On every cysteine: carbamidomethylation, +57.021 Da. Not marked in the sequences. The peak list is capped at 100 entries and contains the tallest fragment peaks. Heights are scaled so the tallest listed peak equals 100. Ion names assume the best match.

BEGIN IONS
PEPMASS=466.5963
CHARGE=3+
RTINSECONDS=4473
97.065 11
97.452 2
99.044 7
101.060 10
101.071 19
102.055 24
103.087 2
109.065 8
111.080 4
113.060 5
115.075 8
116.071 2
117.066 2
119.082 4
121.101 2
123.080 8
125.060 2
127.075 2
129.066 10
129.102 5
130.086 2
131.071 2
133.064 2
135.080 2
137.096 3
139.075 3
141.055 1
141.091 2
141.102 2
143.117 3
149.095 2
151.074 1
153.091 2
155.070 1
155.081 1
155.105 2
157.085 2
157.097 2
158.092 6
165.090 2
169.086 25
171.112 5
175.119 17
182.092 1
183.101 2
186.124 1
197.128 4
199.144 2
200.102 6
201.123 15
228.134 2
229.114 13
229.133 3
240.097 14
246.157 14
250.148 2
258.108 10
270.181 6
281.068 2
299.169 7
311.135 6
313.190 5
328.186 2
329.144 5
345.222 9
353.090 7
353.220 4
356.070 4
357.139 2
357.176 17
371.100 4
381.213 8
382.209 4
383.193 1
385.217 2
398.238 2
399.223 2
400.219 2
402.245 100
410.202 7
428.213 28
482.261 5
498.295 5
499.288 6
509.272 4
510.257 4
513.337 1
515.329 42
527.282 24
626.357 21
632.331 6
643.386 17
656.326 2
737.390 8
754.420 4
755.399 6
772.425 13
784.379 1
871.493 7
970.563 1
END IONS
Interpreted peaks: 175.119: y1, 246.157: y2, 345.222: y3, 402.245: y4, 515.329: y5, 643.386: y6, 772.425: y7, 871.493: y8, 970.563: y9, 229.114: b2, 357.176: b3, 428.213: b4, 527.282: b5, 626.357: b6, 755.399: b7, 158.092: y1-NH3, 229.133: y2-NH3, 385.217: y4-NH3, 498.295: y5-NH3, 754.420: y7-H2O, 410.202: b4-H2O, 509.272: b5-H2O, 510.257: b5-NH3, 737.390: b7-H2O, 201.123: a2, 400.219: a4, 499.288: a5, 129.102: internal-GV-CO, 143.117: internal-AV-CO, 157.097: internal-GV, 171.112: internal-AV, 199.144: internal-VV, 200.102: internal-QA, 228.134: internal-GVA, 240.097: internal-EQ-H2O, 258.108: internal-EQ, 270.181: internal-AVV, 299.169: internal-QAV, 311.135: internal-EQA-H2O, 328.186: internal-VVE, 329.144: internal-EQA, 398.238: internal-QAVV, 399.223: internal-AVVE, 101.071: imm Q, 102.055: imm E
Best match: VEQAVVEQLGVAR
Est. probability: 99%
Not ruled out: none in contention
Modified residues: none
Precursor error: -0.3 ppm
Share of listed intensity explained: 71%
Backbone bonds with an ion: 11 of 12
Precursor neutral mass: 1396.767 Da
Residues the ladder does not order: V1-E2

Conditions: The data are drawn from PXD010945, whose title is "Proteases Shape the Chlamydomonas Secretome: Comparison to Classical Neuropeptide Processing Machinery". The specimen is from Chlamydomonas reinhardtii. Digestion: trypsin. Instrument | Orbitrap Fusion.